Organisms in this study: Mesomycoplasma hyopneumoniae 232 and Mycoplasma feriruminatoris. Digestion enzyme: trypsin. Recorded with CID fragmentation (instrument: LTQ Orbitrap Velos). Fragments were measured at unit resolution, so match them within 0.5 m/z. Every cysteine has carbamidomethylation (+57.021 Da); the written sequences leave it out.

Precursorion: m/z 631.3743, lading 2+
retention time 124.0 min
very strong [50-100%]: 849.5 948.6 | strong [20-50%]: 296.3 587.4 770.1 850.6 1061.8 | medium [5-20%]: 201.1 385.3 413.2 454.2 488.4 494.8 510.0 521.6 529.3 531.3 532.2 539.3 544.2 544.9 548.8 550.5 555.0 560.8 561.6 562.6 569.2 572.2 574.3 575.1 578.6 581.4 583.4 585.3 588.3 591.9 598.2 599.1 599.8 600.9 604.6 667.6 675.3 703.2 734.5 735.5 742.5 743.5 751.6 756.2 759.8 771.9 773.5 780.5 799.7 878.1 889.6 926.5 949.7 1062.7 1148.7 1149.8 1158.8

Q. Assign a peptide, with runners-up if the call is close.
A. {"ISLVDFVDLLK": "99%"}

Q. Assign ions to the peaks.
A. 488.4 = y4; 587.4 = y5; 734.5 = y6; 849.5 = y7; 948.6 = y8; 1061.8 = y9; 531.3 = y9(2+); 1148.7 = y10; 201.1 = b2; 413.2 = b4; 675.3 = b6; 889.6 = b8; 296.3 = b3-H2O; 385.3 = a4; 588.3 = y5 isotope; 735.5 = y6 isotope; 850.6 = y7 isotope; 949.7 = y8 isotope; 1062.7 = y9 isotope; 1149.8 = y10 isotope

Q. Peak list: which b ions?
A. b2, b4, b6 and b8.

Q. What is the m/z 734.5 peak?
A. The ion y6 gives the peak at m/z 734.5; it corresponds to the last 6 residues (FVDLLK), charge 1+.

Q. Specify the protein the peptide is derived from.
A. Threonine--tRNA ligase (thrS, Q5ZZU9, Mesomycoplasma hyopneumoniae), residues 563 to 573.